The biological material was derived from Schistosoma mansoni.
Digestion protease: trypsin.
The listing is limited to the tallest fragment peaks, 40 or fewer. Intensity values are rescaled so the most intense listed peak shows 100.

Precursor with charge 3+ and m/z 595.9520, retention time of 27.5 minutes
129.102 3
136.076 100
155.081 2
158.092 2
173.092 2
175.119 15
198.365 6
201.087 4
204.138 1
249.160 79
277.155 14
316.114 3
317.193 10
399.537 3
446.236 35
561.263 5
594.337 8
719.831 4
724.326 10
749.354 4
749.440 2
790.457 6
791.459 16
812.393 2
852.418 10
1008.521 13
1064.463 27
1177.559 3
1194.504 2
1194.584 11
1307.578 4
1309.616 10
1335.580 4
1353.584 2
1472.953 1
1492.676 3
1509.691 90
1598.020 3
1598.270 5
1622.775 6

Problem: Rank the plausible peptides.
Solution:
- YIAEDADRKYDEAAR, 0.99

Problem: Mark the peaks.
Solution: immonium Y = 136.076 | y13 = 1509.691 | a2 = 249.160 | y4 = 446.236 | y1 = 175.119 | b2 = 277.155 | y8 = 1008.521 | y10 = 1194.584 | y11 = 1309.616 | y7 = 852.418 | y3 = 317.193 | y6 = 724.326 | y14 = 1622.775 | y5 = 561.263 | AE internal = 201.087 | y12^2 = 719.831 | y13-17 = 1492.676 | y10-17 = 1177.559 | AED internal = 316.114 | y1-17 = 158.092 | AE-28 internal = 173.092

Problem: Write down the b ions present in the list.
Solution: b2.

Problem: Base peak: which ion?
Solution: m/z: 136.076 | Ion: immonium Y | Description: the immonium ion of tyrosine